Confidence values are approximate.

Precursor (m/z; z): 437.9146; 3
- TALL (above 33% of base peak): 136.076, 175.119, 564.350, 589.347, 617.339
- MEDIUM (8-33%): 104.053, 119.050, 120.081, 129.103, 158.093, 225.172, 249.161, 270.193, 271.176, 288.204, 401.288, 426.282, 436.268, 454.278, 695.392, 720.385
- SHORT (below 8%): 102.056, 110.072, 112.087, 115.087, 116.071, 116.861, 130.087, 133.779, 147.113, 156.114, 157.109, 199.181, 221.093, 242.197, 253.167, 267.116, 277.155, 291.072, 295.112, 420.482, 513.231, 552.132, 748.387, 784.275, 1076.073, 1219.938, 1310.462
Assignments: 175.119 -> y1 +R | 288.204 -> y2 +I | 401.288 -> y3 +I | 564.350 -> y4 +Y | 695.392 -> y5 +M | 270.193 -> b2 +RL | 454.278 -> b4 +PS | 617.339 -> b5 +Y | 748.387 -> b6 +M | 157.109 -> y1-H2O | 158.093 -> y1-NH3 | 271.176 -> y2-NH3 | 253.167 -> b2-NH3 | 436.268 -> b4-H2O | 242.197 -> a2 | 426.282 -> a4 | 589.347 -> a5 | 720.385 -> a6 | 249.161 -> int YI-CO | 267.116 -> int YM-CO | 277.155 -> int YI | 295.112 -> int YM | 104.053 -> imm(M) | 112.087 -> imm(R-NH3) | 136.076 -> imm(Y)
Interpretation: RLPSYMYIIR
Estimated probability: 0.99
Modifications: none | Formula: C61H98N16O14S | Matched intensity: 81% | Cleavages seen: 7 of 9 | Precursor neutral mass: 1310.722 Da

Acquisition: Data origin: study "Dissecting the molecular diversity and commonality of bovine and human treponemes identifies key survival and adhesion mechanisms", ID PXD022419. Recorded for this sample: material: cell pellet. The protease used was trypsin. MS/MS acquired on Q Exactive.